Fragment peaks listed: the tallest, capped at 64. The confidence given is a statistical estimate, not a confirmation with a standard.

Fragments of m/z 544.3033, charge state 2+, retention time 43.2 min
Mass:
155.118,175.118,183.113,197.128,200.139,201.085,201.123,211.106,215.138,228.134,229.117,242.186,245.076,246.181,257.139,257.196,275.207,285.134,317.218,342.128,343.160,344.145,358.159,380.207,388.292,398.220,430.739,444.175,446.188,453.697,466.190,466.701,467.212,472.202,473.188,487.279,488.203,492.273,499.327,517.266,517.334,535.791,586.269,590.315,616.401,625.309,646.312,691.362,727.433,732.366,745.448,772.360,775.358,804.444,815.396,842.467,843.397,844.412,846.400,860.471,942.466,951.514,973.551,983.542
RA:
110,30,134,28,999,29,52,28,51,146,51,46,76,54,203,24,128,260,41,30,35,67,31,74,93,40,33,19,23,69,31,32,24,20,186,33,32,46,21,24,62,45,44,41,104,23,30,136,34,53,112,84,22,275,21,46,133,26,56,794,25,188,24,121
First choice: NIDEVEIKK
Posterior probability: 0.99
Molecular formula: C47H82N12O17; Monoisotopic mass: 1086.5921 Da; Intensity explained: 55%; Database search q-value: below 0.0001; Protein match: Uncharacterized protein aq_142 (aq_142, O66537); Protein positions: 88-96; Organism: Aquifex aeolicus; Order taken from the database: none
Fragment ions: [(200.139, "a2"), (860.471, "y7"), (473.188, "internal-DEVE"), (228.134, "b2"), (275.207, "y2"), (745.448, "y6"), (616.401, "y5"), (388.292, "y3"), (245.076, "internal-DE"), (344.145, "internal-DEV"), (517.334, "y4"), (201.123, "internal-ID-CO"), (229.117, "internal-ID"), (242.186, "internal-IK"), (842.467, "y7-H2O"), (535.791, "parent-NH3++"), (343.160, "b3"), (727.433, "y6-H2O"), (487.279, "y8++"), (430.739, "y7++"), (358.159, "internal-IDE"), (211.106, "b2-NH3"), (973.551, "y8"), (257.196, "y2-H2O"), (499.327, "y4-H2O"), (472.202, "b4")]
Probably co-isolated: HFITGSEAVK, 2+, precursor 544.79. Ions: y2 246.181, b2 285.134, y3 317.218, b3 398.220, y6 590.315, y7 691.362, b7 772.360, y8 804.444, b8 843.397, b9 942.466, y9 951.514

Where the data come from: Organism(s): Aquifex aeolicus. Recorded for this sample: strain: VF5; material: cells; medium: SME mineral medium with thiosulfate under H2/CO2; time: late exponential phase; extract: total protein extract (5% SDS), S-Trap digestion. Proteolytic enzyme: trypsin. How were the spectra acquired? On Q Exactive, using HCD.